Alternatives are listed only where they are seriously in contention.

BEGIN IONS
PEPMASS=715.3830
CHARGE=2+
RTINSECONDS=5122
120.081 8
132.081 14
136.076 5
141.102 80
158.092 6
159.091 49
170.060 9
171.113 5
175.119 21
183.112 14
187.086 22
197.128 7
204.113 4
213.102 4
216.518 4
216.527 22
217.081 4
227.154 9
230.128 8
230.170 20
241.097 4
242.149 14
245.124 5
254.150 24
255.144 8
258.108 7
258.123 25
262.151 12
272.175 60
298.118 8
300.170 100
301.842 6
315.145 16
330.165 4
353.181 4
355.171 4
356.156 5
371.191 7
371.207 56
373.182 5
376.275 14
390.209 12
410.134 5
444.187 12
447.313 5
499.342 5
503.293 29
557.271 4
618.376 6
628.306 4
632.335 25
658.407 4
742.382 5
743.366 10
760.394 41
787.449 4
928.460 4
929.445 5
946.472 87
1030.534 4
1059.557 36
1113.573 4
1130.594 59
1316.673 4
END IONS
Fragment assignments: 300.170 b2 | 946.472 y7 | 272.175 a2 | 1130.594 y9 | 371.207 b3 | 159.091 immonium W | 760.394 y6 | 1059.557 y8 | 503.293 y4 | 632.335 y5 | 258.123 int(WA) | 175.119 y1 | 315.145 int(WQ) | 242.149 int(LQ) | 262.151 y2 | 444.187 int(WQE) | 390.209 y3 | 743.366 y6-17 | 230.128 int(WA-28) | 371.191 int(QEL) | 258.108 int(QE) | 158.092 y1-17 | 245.124 y2-17 | 373.182 y3-17 | 929.445 y7-17 | 742.382 y6-18 | 353.181 int(QEL-18) | 1316.673 y10 | 928.460 y7-18 | 1113.573 y9-17 | 557.271 int(IWQE)
Candidate: IWAIWQELQSR
Conf.: high
Mods: none
Formula: C67H100N18O17
Theoretical neutral mass: 1428.7514 Da
Bonds covered: 10 of 10
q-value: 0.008
Protein: Hemocyanin type 1 (A0A7R6RYX0)
Observed mass: 1428.751 Da

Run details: Organism of origin: Haliotis discus hannai. Sample details: run type: fraction series; material: cerebral ganglion; time of day: 00:00 (group D) and 12:00 (group L) mixed in TMT set. Digestion of the proteins employed trypsin. Fragmentation was carried out by HCD, with LTQ FT as the instrument.